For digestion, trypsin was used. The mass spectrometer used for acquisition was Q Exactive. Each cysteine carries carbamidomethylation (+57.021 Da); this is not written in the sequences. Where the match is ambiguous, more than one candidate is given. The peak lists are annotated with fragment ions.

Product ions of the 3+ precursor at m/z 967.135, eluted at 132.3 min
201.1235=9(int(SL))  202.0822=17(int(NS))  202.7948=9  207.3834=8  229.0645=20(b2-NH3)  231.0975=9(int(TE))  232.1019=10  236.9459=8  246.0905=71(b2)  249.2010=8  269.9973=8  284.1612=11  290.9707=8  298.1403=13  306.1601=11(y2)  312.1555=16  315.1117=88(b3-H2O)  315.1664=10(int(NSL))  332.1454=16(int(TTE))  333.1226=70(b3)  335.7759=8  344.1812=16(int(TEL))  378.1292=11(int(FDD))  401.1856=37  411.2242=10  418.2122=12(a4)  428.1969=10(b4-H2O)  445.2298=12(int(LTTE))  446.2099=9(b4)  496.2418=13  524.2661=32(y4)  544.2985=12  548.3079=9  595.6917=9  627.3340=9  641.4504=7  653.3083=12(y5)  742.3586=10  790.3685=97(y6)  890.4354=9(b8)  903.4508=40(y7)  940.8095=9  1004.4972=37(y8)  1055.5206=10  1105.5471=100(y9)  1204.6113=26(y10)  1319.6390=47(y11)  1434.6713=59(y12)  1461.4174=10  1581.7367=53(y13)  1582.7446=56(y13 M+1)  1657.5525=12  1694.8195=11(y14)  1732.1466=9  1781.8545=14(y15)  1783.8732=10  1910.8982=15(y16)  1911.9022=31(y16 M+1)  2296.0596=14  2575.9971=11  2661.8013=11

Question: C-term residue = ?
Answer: Residue: arginine (R).

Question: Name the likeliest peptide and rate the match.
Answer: MNSLTTELVESLFDDVTTIHEAFMR, probability 99%

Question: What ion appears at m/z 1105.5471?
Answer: mz=1105.5471; ion=y9; description=the last 9 residues (TTIHEAFMR), charge 1+

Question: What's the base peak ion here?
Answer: It is y9 at m/z 1105.5471: the last 9 residues (TTIHEAFMR), charge 1+.

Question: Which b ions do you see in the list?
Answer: b2, b3, b4 and b8.